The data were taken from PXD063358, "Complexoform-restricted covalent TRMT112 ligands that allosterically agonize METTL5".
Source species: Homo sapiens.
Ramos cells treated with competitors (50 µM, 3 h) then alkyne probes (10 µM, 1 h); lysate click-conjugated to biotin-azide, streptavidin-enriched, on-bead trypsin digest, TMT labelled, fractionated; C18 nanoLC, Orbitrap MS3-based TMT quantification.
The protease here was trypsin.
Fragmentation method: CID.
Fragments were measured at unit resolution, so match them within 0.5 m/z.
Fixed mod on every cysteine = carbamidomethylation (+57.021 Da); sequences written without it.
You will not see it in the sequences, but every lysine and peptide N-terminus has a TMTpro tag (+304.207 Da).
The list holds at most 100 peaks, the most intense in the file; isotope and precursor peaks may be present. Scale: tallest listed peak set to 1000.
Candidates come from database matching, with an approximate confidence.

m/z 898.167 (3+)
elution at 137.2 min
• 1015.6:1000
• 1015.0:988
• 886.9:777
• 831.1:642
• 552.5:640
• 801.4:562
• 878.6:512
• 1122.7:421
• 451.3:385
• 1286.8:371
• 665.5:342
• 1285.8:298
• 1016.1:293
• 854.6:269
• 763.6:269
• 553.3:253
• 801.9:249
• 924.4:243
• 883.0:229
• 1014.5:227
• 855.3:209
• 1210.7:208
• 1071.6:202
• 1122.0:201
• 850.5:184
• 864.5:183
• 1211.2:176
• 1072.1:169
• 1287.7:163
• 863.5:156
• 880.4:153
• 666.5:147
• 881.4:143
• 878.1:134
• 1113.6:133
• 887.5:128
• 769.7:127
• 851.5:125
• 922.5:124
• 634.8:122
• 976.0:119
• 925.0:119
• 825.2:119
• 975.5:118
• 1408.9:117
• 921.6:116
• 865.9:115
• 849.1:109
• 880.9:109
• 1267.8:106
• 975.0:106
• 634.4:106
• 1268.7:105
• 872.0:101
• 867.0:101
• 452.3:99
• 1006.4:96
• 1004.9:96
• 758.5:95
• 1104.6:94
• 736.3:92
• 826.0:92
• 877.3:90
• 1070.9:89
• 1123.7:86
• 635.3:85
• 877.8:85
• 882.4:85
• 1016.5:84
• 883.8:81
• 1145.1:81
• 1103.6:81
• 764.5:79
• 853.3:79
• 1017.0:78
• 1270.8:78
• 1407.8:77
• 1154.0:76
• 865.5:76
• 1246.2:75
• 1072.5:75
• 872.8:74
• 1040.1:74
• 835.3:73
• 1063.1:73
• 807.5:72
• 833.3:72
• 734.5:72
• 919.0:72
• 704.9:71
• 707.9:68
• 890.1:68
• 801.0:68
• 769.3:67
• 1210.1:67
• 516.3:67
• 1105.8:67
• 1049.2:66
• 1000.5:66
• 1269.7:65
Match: QM(+15.99)LAVSATYPEFLANALTK - very high, 99%
Formula: C110[13C]14H200N24[15N]4O35S | Cleavages seen: 8 of 18 | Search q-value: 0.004 | Protein match: Probable ATP-dependent RNA helicase DDX20 (DDX20, Q9UHI6)
Peak labels:
451.3 → y_1
452.3 → y_1 iso1
552.5 → y_2
553.3 → y_2 iso1
665.5 → y_3
666.5 → y_3 iso1
850.5 → y_5
851.5 → y_5 iso1
872.0 → y_13 2+
886.9 → b_13 2+
921.6 → y_6
1122.7 → b_8
1123.7 → b_8 iso1
1267.8 → b_9-H2O
1268.7 → b_9-H2O iso1
1285.8 → b_9
1407.8 → y_10